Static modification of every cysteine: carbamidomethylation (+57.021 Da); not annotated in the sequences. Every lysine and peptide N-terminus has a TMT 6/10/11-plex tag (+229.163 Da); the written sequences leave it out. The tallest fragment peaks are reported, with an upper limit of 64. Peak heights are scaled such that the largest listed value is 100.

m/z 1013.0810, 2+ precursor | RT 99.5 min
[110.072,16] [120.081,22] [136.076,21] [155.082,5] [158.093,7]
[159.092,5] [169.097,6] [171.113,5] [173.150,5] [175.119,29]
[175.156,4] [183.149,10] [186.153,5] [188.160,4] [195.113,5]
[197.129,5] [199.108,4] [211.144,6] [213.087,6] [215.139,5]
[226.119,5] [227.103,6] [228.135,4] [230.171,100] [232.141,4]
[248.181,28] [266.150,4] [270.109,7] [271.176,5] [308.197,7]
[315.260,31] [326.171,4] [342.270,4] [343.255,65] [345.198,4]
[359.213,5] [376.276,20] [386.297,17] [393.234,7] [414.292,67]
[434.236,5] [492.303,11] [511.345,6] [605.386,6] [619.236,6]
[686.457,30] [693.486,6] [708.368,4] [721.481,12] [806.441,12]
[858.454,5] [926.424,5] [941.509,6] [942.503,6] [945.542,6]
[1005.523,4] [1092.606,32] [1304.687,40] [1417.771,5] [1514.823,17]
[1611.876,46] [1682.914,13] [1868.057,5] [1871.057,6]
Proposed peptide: LAPPIPDFSGDVSLVLR
Posterior probability: 99%
Formula: C91[13C]4H154N21[15N]O26
Error: -1.7 ppm
Matched intensity: 72%
Bonds covered: 9 of 16
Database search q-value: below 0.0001
From protein: 7,8-dihydroneopterin aldolase (Synpcc7942_0040, Q31S97)
Protein's organism: Synechococcus elongatus
Neutral mass: 2024.147 Da
Order not shown by the fragments: P6-D7, S9-D11, V12-L16
Identified fragments:
120.081 → imm(F)
158.093 → y(1)-NH3
169.097 → AP internal
175.119 → y(1)
183.149 → PI-CO internal
195.113 → PP internal
211.144 → PI internal
213.087 → PD internal
230.171 → whole tag
266.150 → APP internal
271.176 → y(2)-NH3
308.197 → PPI internal
315.260 → a(1)
326.171 → IPD internal
343.255 → b(1)
386.297 → a(2)
414.292 → b(2)
511.345 → b(3)
619.236 → PDFSGD internal
686.457 → y(6)
693.486 → a(5)
721.481 → b(5)
806.441 → y(15) 2+
945.542 → y(9)
1092.606 → y(10)
1304.687 → y(12)
1417.771 → y(13)
1514.823 → y(14)
1611.876 → y(15)
1682.914 → y(16)

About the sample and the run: Derived from Synechococcus elongatus PCC 7942 = FACHB-805. The sample: strain: PCC 7942; method: TMT labelling, nanoLC-MS/MS Q Exactive HF-X, HCD DDA; mixed conditions: uninduced, 2 h induced, 4 h induced degron system (3 replicates each). Proteolytic enzyme: trypsin.